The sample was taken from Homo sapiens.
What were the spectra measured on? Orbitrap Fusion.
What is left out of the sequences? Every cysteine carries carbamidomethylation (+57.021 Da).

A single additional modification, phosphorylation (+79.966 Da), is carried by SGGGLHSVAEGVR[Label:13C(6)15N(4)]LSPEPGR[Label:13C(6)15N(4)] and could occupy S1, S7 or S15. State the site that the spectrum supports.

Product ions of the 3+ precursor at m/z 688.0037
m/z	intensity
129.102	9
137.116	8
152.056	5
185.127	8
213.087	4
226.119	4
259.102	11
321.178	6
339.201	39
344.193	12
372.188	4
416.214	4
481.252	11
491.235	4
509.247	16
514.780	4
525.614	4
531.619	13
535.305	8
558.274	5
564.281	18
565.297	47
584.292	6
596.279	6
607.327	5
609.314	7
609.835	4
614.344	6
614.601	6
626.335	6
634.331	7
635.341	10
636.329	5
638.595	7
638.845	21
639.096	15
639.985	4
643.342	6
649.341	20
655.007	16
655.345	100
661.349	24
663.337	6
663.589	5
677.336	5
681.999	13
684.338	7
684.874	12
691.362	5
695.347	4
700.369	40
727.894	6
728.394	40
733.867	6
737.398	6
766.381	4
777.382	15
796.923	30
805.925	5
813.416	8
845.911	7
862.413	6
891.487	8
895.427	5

Putting the modification on S15 matches b13^2+ at 609.314, y12^2+ at 684.338 and y13^2+ at 733.867; putting it on S7 does not. The modification must be on S15, not on S1, to fit b4 at 259.102, b6 at 509.247 and y14^2+ at 777.382. S15 bears the modification, and the peptide is SGGGLHSVAEGVR[Label:13C(6)15N(4)]LS[Phospho]PEPGR[Label:13C(6)15N(4)].

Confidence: 0.99
Labelled peaks: {"precursor-98^3+": 655.345, "y5": 565.297, "b15-98^2+": 700.369, "y14-98^2+": 728.394, "y3": 339.201, "y15-98^2+": 796.923, "b6": 509.247, "y14^2+": 777.382, "precursor-18^3+": 681.999, "a5": 344.193, "y13-98^2+": 684.874, "a6": 481.252, "b4": 259.102, "y12-98^2+": 635.341, "y1": 185.127, "y10-98^2+": 535.305, "b17-98^2+": 813.416, "y12^2+": 684.338, "y15^2+": 845.911, "b13^2+": 609.314, "y13^2+": 733.867, "b7": 596.279, "b17^2+": 862.413, "y10^2+": 584.292, "b10": 895.427, "b8-18": 677.336, "b8": 695.347, "y18^3+": 639.985, "b6-18": 491.235, "b5": 372.188, "b9": 766.381}